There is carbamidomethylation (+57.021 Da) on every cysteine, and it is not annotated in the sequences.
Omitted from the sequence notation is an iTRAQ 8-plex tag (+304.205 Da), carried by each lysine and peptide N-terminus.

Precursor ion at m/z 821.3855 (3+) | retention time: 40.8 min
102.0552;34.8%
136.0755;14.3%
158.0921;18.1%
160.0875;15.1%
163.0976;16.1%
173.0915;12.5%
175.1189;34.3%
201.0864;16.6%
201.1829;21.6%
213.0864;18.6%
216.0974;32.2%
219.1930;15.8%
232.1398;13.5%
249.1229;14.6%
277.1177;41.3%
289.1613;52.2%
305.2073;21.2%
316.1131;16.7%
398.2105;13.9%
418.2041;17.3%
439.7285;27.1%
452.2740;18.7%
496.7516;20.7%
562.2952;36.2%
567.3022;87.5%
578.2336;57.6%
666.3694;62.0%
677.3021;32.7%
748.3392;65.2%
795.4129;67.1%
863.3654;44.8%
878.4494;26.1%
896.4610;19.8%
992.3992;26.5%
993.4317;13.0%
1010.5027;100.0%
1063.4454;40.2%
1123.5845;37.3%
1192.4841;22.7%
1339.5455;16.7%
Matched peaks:
* 175.1189 = y1 +R
* 232.1398 = y2 +G
* 289.1613 = y3 +G
* 418.2041 = y4 +E
* 578.2336 = y5 +C
* 677.3021 = y6 +V
* 748.3392 = y7 +A
* 863.3654 = y8 +D
* 992.3992 = y9 +E
* 1063.4454 = y10 +A
* 1192.4841 = y11 +E
* 1339.5455 = y12 +F
* 452.2740 = b1 +F
* 567.3022 = b2 +D
* 666.3694 = b3 +V
* 795.4129 = b4 +E
* 896.4610 = b5 +T
* 1010.5027 = b6 +N
* 1123.5845 = b7 +L
* 158.0921 = y1-NH3
* 878.4494 = b5-H2O
* 173.0915 = int. EA-CO
* 201.0864 = int. EA
* 216.0974 = int. TN
* 249.1229 = int. FE-CO
* 277.1177 = int. FE
* 316.1131 = int. AED
* 102.0552 = immonium E
Proposed peptide: FDVETNLFEAEDAVCEGGR (very high, 99%)
Chemical formula: C98[13C]7H160N27[15N]O38S
Monoisotopic mass: 2461.1374 Da
Error: -1.1 ppm
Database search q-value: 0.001
Protein's organism: Microcystis aeruginosa
Observed mass: 2461.135 Da
Residues whose order the peaks leave open: none

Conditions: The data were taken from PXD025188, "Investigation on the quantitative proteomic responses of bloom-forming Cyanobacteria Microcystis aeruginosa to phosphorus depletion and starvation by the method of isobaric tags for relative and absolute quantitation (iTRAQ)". Species sampled: Microcystis aeruginosa. Conditions of this sample: strain: FACHB-905; material: cells; medium: BG-11 with varied phosphorus; time: 7 days; mixed conditions: phosphorus 5.4 mg/L (2 replicates), 0.054 mg/L (3 replicates), 0 mg/L (3 replicates); fraction: SCX fraction 7. Digestion was done with trypsin. MS instrument: Q Exactive HF | fragmentation: HCD.